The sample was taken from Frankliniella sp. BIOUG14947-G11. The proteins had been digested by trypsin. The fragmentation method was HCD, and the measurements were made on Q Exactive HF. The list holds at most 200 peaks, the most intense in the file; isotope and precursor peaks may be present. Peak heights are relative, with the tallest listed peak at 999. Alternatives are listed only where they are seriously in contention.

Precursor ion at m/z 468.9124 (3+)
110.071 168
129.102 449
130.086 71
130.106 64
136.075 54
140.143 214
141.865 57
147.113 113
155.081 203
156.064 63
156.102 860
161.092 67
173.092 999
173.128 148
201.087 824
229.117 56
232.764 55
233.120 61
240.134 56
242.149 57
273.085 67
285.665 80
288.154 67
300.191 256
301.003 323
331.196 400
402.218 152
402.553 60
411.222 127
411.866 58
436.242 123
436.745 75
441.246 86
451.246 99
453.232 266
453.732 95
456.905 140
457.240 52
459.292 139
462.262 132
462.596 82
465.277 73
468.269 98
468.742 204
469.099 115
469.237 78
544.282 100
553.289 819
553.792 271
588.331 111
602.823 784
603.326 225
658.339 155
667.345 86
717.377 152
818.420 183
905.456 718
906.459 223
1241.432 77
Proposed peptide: AEVK[+72.0211]STEEKPSK, 90%
Modified residues: lactylation on K4
Chemical formula: C59H101N15O24
Theoretical neutral mass: 1403.7144 Da
Intensity explained: 66%
Bond coverage: 10 of 11
Neutral mass: 1403.715 Da
Order not shown by the fragments: P10-S11
Assigned peaks: y1 147.113, y3 331.196, y4 459.292, y5 588.331, y6 717.377, y7 818.420, y8 905.456, y8++ 453.232, y9++ 553.289, y10++ 602.823, y10+++ 402.218, y11++ 667.345, b2 201.087, y1-H2O 129.102, y1-NH3 130.086, y5-H2O++ 285.665, y9-H2O++ 544.282, y11-H2O++ 658.339, a2 173.092, int EV 229.117, int K[+72.0211]S 288.154, int VK[+72.0211] 300.191, y1-H2O isotope 130.106, y10+++ isotope 402.553, y8++ isotope 453.732, y9++ isotope 553.792, y10++ isotope 603.326, y8 isotope 906.459